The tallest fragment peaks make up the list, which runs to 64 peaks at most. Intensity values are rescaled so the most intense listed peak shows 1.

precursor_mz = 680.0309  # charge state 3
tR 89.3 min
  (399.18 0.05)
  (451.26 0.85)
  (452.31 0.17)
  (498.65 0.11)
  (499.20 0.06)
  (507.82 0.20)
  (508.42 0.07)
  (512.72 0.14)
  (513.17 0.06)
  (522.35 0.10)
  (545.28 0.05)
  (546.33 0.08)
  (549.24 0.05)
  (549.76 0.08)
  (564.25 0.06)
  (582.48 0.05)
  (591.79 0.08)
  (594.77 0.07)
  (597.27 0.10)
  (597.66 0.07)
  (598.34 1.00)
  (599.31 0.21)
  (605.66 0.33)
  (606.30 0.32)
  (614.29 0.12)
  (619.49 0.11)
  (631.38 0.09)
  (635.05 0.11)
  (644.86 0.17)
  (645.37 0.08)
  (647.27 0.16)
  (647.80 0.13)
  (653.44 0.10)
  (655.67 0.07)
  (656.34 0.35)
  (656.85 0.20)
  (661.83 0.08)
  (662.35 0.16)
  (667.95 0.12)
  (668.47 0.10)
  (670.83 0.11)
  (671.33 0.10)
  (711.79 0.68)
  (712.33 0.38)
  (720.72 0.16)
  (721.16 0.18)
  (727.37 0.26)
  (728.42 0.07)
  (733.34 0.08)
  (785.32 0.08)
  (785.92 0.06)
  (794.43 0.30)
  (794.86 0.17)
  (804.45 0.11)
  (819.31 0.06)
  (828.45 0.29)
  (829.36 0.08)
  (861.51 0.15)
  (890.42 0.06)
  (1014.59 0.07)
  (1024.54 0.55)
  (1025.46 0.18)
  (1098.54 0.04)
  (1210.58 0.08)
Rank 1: (tmtpro)-EEGLAGYWTEFK(tmtpro) (confidence 0.99)
Formula: C83[13C]14H142N16[15N]4O27
Calculated mass: 2037.0704 Da
Bonds covered: 8 of 11
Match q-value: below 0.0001
Protein: Xylose transport system permease protein XylH (KY5_6185, A0A291QIC6)
Position in protein: 36-47
Protein's organism: Streptomyces formicae
Residues the ladder does not order: E1-L4
What each peak is:
451.26 y(1)
598.34 y(2)
727.37 y(3)
828.45 y(4)
1014.59 y(5)
507.82 y(5)++
653.44 y(8)++
733.34 b(4)
804.45 b(5)
861.51 b(6)
1024.54 b(7)
512.72 b(7)++
1210.58 b(8)
605.66 b(8)++
656.34 b(9)++
721.16 b(10)++
794.43 b(11)++
545.28 b(2)-H2O
647.27 b(9)-H2O++
711.79 b(10)-H2O++
785.32 b(11)-H2O++
452.31 y(1) M+1
599.31 y(2) M+1
728.42 y(3) M+1
829.36 y(4) M+1
1025.46 b(7) M+1

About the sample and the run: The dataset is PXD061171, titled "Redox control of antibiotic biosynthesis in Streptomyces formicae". The sample derives from Streptomyces formicae. Recorded for this sample: material: whole-cell biomass; medium: SFM agar; time: 5 days growth. The sample was digested using trypsin. MS/MS on Orbitrap Eclipse, fragmentation by CID. The fragment scans are low resolution (about ±0.5 m/z).